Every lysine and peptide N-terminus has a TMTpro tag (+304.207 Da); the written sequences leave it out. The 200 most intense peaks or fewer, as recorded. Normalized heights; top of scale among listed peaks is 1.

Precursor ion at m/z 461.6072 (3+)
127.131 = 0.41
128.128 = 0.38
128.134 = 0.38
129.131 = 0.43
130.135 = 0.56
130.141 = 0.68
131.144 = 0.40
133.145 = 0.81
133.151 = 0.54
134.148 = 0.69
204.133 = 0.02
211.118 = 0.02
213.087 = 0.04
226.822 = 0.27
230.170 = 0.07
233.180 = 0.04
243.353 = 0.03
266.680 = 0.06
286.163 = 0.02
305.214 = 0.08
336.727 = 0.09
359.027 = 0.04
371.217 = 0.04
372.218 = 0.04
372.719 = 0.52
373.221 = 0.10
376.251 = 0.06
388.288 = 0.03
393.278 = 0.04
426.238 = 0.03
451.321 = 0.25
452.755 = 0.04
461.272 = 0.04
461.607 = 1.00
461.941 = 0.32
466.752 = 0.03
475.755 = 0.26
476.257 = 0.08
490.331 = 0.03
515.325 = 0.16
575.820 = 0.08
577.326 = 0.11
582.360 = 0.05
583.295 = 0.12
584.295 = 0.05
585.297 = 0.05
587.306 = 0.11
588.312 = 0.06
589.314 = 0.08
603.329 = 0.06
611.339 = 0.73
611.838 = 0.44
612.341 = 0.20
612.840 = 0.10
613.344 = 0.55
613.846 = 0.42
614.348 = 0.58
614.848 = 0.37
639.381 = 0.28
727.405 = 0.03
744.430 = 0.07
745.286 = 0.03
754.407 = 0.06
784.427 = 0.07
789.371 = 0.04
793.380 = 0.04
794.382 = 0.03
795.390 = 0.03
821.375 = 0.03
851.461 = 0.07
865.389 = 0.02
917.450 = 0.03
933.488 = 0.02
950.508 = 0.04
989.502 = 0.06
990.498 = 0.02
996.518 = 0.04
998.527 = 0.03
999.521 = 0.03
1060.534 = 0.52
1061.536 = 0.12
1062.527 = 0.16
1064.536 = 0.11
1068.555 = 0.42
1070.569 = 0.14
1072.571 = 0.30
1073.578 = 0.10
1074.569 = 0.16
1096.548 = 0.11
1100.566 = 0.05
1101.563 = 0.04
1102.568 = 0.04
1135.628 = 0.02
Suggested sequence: ARPDGMK (very high, 99%)
Precursor error: +0.1 ppm
Explained intensity: 51%
Backbone bonds with an ion: 6 of 6
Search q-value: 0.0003
Source protein: Aspartate--tRNA(Asp/Asn) ligase (aspS, Q6MI59)
Protein's organism: Bdellovibrio bacteriovorus
Observed mass: 1381.800 Da
Order taken from the database: none
Matched peaks:
* 127.13 = tag reporter
* 128.13 = tag reporter
* 128.13 = tag reporter
* 129.13 = tag reporter
* 130.14 = tag reporter
* 130.14 = tag reporter
* 131.14 = tag reporter
* 133.15 = tag reporter
* 133.15 = tag reporter
* 134.15 = tag reporter
* 266.68 = b2^2+
* 305.21 = tag ion
* 372.72 = b4^2+
* 373.22 = b4^2+ M+1
* 376.25 = b1
* 426.24 = y5^2+
* 451.32 = y1
* 461.61 = prec^3+
* 461.94 = prec^3+ M+1
* 466.75 = b6^2+
* 515.33 = b2-NH3
* 582.36 = y2
* 639.38 = y3
* 727.41 = b4-NH3
* 744.43 = b4
* 754.41 = y4
* 784.43 = b5-NH3
* 851.46 = y5

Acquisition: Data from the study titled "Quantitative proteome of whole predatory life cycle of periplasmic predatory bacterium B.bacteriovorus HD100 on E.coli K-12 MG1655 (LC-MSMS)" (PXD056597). This sample is of Bdellovibrio bacteriovorus HD100 origin. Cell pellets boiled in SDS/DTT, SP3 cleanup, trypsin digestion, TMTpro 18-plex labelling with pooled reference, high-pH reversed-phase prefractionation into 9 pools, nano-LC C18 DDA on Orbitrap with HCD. Sample details: strain: HD100 and K-12 MG1655; material: cell pellet; genotype: wild type; medium: Ca/HEPES buffer. Digestion: trypsin. Acquisition instrument: Orbitrap Fusion Lumos.